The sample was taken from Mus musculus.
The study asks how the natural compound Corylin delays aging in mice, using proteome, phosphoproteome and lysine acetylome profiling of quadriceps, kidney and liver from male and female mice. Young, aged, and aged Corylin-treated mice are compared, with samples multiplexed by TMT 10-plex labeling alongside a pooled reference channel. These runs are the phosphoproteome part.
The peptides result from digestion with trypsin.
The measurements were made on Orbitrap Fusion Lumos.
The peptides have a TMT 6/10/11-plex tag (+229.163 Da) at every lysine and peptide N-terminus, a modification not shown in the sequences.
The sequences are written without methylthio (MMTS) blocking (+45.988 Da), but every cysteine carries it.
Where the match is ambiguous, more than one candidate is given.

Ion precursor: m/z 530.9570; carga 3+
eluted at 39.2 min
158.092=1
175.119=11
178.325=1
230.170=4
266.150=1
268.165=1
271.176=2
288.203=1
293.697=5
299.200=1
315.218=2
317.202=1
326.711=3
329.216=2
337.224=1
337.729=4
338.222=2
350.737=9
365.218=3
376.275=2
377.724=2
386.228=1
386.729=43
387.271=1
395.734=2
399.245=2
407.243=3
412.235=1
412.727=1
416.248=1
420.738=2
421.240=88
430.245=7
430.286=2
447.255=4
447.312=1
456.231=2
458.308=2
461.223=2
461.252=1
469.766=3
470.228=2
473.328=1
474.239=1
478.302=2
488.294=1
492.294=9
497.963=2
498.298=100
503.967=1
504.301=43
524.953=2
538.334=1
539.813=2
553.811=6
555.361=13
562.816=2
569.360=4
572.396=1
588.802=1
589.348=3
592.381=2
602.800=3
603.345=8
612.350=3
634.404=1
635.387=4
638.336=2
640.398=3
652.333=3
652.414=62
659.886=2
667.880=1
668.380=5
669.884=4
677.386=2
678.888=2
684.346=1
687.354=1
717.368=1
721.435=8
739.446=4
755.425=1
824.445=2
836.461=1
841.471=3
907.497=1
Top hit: SLRADS[+79.9663]PPAVIR - almost certain, 99%
Mods: phosphorylation on S6
Explained intensity: 73%
Bond coverage: 11 of 11
Source protein: Nascent polypeptide-associated complex subunit alpha, muscle-specific form (Naca, P70670)
Location: 560-571
Termini: one end was not made by the enzyme
Order not shown by the fragments: none
Matched peaks: 498.298 = precursor-H3PO4+++, 421.240 = b6-H3PO4++, 652.414 = y6+, 386.729 = b5++, 555.361 = y5+, 175.119 = y1+, 721.435 = y7-H3PO4+, 603.345 = b10-H3PO4++, 553.811 = b9-H3PO4++, 293.697 = b3++, 569.360 = b3-NH3+, 635.387 = y6-NH3+, 230.170 = whole tag, 841.471 = b6-H3PO4+, 652.333 = b10++, 469.766 = b7-H3PO4++, 602.800 = b9++, 326.711 = y6++, 365.218 = int. PPAV, 640.398 = b4-NH3+, 524.953 = precursor-H2O+++, 430.286 = b2+, 458.308 = y4+, 377.724 = b5-H2O++, 461.223 = b6-H2O++, 271.176 = y2-NH3+, 329.216 = b4++, 470.228 = b6++, 659.886 = b11-H3PO4++, 478.302 = int. PPAVI, 836.461 = y8-H3PO4+, 755.425 = b5-NH3+, 158.092 = y1-NH3+, 288.203 = y2+, 268.165 = int. PAV, 317.202 = b1+, 538.334 = y5-NH3+, 907.497 = y9-H3PO4+, 266.150 = int. PPA, 387.271 = y3+